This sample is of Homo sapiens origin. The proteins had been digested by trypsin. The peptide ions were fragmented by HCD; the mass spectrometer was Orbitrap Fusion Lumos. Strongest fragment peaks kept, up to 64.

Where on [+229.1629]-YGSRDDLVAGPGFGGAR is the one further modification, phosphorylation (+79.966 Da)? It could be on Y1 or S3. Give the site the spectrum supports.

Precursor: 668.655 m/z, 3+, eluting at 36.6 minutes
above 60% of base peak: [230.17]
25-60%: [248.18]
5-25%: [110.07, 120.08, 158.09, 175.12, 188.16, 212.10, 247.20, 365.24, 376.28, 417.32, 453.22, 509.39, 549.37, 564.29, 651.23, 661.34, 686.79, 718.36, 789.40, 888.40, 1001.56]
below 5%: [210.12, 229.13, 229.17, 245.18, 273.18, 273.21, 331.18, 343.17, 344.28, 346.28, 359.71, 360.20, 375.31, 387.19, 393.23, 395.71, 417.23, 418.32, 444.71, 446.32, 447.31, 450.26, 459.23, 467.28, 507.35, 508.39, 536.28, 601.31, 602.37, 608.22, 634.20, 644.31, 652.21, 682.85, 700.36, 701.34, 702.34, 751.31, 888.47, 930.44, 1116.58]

[+229.1629]-YGS[+79.9663]RDDLVAGPGFGGAR, modified at S3. Localization to S3 is in line with b1 at 393.23 and b2 at 450.26; localization to Y1 is not.

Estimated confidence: 0.99
Assigned peaks:
- 120.08: imm(F)
- 158.09: y1-NH3
- 175.12: y1
- 212.10: internal GPG
- 229.13: y2-NH3
- 230.17: tag ion
- 331.18: y7^2
- 343.17: y4-NH3
- 360.20: y4
- 365.24: a1
- 393.23: b1
- 395.71: b5-H3PO4^2
- 450.26: b2
- 453.22: b6-H3PO4^2
- 564.29: y6
- 644.31: y7-NH3
- 661.34: y7
- 700.36: b12-H3PO4^2
- 701.34: y8-NH3
- 718.36: y8
- 789.40: y9
- 888.47: y10
- 1001.56: y11
- 1116.58: y12